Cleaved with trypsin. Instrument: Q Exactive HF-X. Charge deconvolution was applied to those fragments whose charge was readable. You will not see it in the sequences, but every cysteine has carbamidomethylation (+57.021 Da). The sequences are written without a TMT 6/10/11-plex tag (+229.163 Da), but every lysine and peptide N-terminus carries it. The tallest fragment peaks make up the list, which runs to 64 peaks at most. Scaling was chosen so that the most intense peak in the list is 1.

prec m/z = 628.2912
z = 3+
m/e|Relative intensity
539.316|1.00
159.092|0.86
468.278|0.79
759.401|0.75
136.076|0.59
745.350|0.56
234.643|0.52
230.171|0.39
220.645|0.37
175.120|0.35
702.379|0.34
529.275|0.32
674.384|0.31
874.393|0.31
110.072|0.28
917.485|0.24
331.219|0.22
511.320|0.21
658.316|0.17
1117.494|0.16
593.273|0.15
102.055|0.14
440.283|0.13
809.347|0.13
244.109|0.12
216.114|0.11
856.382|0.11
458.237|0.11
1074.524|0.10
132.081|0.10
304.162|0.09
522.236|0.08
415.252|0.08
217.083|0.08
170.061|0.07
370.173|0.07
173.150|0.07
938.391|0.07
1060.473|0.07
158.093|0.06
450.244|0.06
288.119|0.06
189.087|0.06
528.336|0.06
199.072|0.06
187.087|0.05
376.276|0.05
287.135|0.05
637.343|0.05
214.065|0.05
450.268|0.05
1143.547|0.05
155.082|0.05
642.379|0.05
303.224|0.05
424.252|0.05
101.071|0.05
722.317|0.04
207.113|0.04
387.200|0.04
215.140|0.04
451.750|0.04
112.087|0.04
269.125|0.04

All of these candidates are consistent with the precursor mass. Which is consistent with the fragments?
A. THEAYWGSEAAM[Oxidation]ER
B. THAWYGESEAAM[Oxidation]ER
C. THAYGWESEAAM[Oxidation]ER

Which one? C, THAYGWESEAAM[Oxidation]ER.

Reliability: firm, 99%
Explained peaks: 102.06 imm. E, 110.07 imm. H, 112.09 imm. R-NH3, 136.08 imm. Y, 158.09 y1-NH3, 159.09 imm. W, 175.12 y1, 189.09 ES-CO internal, 199.07 ES-H2O internal, 216.11 GW-CO internal, 217.08 ES internal, 230.17 cleaved tag, 234.64 b2++, 244.11 GW internal, 287.14 y2-NH3, 288.12 SEA internal, 303.22 a1, 304.16 y2, 331.22 b1, 387.20 y3-CH4SO, 440.28 a2, 450.27 b2-H2O, 458.24 y4-CH4SO, 468.28 b2, 511.32 a3, 522.24 y4, 529.28 y5-CH4SO, 539.32 b3, 593.27 y5, 658.32 y6-CH4SO, 674.38 a4, 702.38 b4, 722.32 y6, 745.35 y7-CH4SO, 759.40 b5, 809.35 y7, 874.39 y8-CH4SO, 938.39 y8, 1060.47 y9-CH4SO, 1074.52 b7, 1117.49 y10-CH4SO, 1143.55 b8-H2O